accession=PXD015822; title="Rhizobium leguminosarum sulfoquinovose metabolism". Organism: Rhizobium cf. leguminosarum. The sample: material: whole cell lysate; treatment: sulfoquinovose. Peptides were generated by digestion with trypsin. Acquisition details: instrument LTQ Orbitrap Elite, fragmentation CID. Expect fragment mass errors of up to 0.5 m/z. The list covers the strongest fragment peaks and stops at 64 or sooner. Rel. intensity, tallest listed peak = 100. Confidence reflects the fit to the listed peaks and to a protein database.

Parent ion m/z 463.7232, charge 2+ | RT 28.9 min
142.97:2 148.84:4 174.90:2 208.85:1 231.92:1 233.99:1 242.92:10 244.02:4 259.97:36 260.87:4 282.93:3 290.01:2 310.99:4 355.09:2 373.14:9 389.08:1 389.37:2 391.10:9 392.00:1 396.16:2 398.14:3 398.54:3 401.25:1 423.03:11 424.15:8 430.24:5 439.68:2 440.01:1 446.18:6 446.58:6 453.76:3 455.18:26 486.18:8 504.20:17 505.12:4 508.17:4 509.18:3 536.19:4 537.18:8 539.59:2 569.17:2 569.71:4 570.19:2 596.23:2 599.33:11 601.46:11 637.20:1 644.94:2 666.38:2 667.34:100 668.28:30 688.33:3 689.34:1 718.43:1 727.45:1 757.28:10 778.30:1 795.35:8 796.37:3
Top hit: MQYLTDR
Confidence in the match: very high
Mods: none; Chemical formula: C39H63N11O13S; Intensity explained: 61%; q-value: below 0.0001
Assignments:
142.97 2 unassigned
148.84 4 unassigned
174.90 2 unassigned
208.85 1 unassigned
231.92 1 unassigned
233.99 1 unassigned
242.92 10 b2-NH3+
244.02 4 unassigned
259.97 36 b2+
260.87 4 unassigned
282.93 3 unassigned
290.01 2 unassigned
310.99 4 unassigned
355.09 2 unassigned
373.14 9 y3-H2O+
389.08 1 unassigned
389.37 2 unassigned
391.10 9 y3+
392.00 1 y3+ M+1
396.16 2 unassigned
398.14 3 y6++
398.54 3 unassigned
401.25 1 unassigned
423.03 11 b3+
424.15 8 unassigned
430.24 5 unassigned
439.68 2 unassigned
440.01 1 unassigned
446.18 6 unassigned
446.58 6 unassigned
453.76 3 unassigned
455.18 26 unassigned
486.18 8 y4-H2O+
504.20 17 y4+
505.12 4 y4+ M+1
508.17 4 a4+
509.18 3 unassigned
536.19 4 b4+
537.18 8 unassigned
539.59 2 unassigned
569.17 2 unassigned
569.71 4 unassigned
570.19 2 unassigned
596.23 2 unassigned
599.33 11 unassigned
601.46 11 unassigned
637.20 1 unassigned
644.94 2 unassigned
666.38 2 unassigned
667.34 100 y5+
668.28 30 y5+ M+1
688.33 3 unassigned
689.34 1 unassigned
718.43 1 unassigned
727.45 1 unassigned
757.28 10 unassigned
778.30 1 unassigned
795.35 8 y6+
796.37 3 y6+ M+1